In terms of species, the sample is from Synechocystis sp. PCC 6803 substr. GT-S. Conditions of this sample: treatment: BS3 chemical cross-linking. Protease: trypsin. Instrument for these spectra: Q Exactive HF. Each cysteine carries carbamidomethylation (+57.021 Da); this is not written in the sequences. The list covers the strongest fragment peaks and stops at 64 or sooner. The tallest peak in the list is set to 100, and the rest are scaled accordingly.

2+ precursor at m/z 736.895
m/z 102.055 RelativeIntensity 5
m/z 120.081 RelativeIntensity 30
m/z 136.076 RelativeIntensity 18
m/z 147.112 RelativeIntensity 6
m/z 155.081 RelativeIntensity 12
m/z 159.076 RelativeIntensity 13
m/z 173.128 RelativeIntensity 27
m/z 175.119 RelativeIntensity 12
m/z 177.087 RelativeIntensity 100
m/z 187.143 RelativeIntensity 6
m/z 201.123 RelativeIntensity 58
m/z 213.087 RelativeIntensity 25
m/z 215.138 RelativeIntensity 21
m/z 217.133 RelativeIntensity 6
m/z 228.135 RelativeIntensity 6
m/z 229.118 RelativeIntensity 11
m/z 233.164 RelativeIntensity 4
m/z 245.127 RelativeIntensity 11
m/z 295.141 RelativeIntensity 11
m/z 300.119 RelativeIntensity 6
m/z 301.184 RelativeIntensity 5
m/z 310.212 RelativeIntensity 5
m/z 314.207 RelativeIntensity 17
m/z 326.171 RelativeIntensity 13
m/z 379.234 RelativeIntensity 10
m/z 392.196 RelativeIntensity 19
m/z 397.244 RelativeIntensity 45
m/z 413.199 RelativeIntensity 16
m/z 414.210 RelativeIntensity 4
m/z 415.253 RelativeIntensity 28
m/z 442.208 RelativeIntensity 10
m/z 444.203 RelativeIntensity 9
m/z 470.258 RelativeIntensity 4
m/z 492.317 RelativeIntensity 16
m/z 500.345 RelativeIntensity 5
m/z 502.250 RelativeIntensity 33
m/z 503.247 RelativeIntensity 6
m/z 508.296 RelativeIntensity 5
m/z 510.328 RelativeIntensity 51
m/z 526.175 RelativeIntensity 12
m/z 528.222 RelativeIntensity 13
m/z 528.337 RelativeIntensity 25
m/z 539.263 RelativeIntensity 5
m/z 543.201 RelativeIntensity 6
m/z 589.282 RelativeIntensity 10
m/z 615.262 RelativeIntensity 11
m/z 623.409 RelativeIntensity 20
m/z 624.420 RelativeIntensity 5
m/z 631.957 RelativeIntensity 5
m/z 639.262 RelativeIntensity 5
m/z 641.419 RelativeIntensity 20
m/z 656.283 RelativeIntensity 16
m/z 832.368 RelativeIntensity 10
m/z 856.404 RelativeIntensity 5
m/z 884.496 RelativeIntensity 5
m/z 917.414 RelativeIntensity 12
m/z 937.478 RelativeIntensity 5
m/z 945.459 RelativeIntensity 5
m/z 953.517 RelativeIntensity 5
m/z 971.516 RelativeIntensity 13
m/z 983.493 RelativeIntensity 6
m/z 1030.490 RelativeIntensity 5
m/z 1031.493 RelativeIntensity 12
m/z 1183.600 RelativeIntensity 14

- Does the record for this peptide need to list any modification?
  None to report.

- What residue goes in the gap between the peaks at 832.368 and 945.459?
  The interval measures 113.091 and matches leucine or isoleucine (L/I), residue mass 113.084.

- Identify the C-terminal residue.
  Alanine [A].

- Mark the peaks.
  159.076: y2-H2O+, 173.128: a2+, 177.087: y2+, 187.143: internal LT-CO, 201.123: b2+, 213.087: internal PD, 215.138: internal LT, 229.118: internal DL, 300.119: internal DSP, 314.207: b3+, 326.171: internal PDL, 397.244: b4-H2O+, 413.199: internal SPDL, 415.253: b4+, 470.258: internal LLQD, 500.345: a5+, 502.250: y5+, 510.328: b5-H2O+, 528.337: b5+, 589.282: y6+, 623.409: b6-H2O+, 641.419: b6+, 832.368: y8+, 884.496: b8+, 945.459: y9+, 953.517: b9-H2O+

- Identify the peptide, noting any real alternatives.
  SLLTLLQDSPDLSA (confident, 99%)

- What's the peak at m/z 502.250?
  That's y5+ at m/z 502.250, in other words the last 5 residues (PDLSA), charge 1+.